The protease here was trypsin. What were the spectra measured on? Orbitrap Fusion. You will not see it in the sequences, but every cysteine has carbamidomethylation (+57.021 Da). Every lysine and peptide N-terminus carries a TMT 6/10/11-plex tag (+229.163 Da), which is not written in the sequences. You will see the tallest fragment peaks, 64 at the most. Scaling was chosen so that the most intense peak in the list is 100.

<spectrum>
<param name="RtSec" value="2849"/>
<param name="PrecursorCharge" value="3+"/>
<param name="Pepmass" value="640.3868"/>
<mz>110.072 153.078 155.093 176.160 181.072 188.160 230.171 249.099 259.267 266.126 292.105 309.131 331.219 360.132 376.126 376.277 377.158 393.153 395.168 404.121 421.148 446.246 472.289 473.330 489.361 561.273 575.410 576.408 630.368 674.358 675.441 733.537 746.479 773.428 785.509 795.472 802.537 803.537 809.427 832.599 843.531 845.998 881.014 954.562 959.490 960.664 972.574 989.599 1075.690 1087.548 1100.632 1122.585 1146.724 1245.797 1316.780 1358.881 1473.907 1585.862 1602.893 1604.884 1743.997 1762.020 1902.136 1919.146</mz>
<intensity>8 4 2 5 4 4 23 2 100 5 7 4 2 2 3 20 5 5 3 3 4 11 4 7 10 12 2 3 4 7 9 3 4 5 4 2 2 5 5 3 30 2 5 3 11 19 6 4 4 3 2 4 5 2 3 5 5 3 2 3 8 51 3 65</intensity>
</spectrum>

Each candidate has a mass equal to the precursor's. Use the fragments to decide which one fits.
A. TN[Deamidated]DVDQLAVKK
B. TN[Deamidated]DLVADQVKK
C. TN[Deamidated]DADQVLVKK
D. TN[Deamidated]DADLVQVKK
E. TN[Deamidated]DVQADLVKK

B (TN[Deamidated]DLVADQVKK). Matched fragment ions of the b and y series: 9 for A, 16 for B, 9 for C, 11 for D and 9 for E.

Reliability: very high
Labelled peaks:
precursor 1919.146
whole tag 230.171
y1 376.277
y4 960.664
b3 561.273
b7 959.490
b2 446.246
b4 674.358
b5 773.428
y8 1358.881
y6 1146.724
y9 1473.907
y5 1075.690
y2 733.537
b8 1087.548
y3 832.599
b1 331.219
y7 1245.797